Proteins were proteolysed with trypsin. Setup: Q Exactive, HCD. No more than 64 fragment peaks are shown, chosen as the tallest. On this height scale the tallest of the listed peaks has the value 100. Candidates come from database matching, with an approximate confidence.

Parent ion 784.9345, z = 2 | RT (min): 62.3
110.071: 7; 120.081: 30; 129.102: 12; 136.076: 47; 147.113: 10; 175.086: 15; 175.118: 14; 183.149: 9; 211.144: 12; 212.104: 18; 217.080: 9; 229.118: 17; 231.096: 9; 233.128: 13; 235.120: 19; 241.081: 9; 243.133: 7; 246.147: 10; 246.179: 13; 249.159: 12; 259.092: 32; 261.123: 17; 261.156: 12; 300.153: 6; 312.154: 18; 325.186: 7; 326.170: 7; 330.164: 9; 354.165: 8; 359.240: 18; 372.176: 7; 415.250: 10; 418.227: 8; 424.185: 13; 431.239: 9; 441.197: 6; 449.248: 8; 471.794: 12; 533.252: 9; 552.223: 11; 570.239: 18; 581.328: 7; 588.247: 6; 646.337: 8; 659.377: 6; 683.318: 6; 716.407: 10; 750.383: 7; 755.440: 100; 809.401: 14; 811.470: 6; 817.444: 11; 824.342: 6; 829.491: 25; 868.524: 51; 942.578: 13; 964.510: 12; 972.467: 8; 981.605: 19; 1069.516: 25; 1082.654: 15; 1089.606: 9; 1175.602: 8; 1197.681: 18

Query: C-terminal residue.
Arginine (R).

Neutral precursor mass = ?
Neutral mass: 1567.854 Da; formula: (m/z − 1.00728) × 2.

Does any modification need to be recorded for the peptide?
Negative.

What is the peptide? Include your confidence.
EEIDTIIPALDALR
Confidence in the match: confident
Other possibilities: none in contention

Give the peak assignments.
ion	m/z
y1	175.118
y3	359.240
y7	755.440
y8	868.524
y9	981.605
y10	1082.654
y11	1197.681
b2	259.092
b3	372.176
b5	588.247
b2-H2O	241.081
b3-H2O	354.165
b5-H2O	570.239
b6-H2O	683.318
a2	231.096
internal ALD	300.153
internal IDT-H2O	312.154
internal IDT	330.164
internal PALDAL	581.328

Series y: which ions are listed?
y1, y3, y7, y8, y9, y10 and y11.